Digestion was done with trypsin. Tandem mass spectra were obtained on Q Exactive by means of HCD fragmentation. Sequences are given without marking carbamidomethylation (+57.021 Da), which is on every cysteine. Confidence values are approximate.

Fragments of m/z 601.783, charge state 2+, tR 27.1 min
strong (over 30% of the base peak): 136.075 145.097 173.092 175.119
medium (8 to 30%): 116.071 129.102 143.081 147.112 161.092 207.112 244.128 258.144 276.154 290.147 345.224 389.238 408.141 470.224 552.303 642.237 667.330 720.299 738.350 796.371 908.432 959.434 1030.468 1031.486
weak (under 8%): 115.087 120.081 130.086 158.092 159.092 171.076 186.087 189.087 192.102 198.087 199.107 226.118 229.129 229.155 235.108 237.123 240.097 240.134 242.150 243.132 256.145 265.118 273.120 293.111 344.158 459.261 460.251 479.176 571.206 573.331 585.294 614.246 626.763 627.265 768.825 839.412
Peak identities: y1 147.112, y2 276.154, y3 389.238, y4 552.303, y5 667.330, y6 796.371, y7 959.434, y8 1030.468, b2 173.092, b3 244.128, y1-18 129.102, y1-17 130.086, y2-18 258.144, b3-18 226.118, a2 145.097, internal-AA-28 115.087, internal-AA 143.081, internal-AY-28 207.112, internal-AY 235.108, internal-IE 243.132, internal-YE-28 265.118, internal-YE 293.111, internal-YED 408.141, internal-AYED 479.176, internal-YEDY 571.206, Y immonium 136.075
Best match: TAAYEDYIEK
How sure: 99%
Alternative assignments: none in contention
PTMs: none
Elemental formula: C54H79N11O20
Monoisotopic mass: 1201.5503 Da
Share of listed intensity explained: 60%
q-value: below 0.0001
Observed mass: 1201.551 Da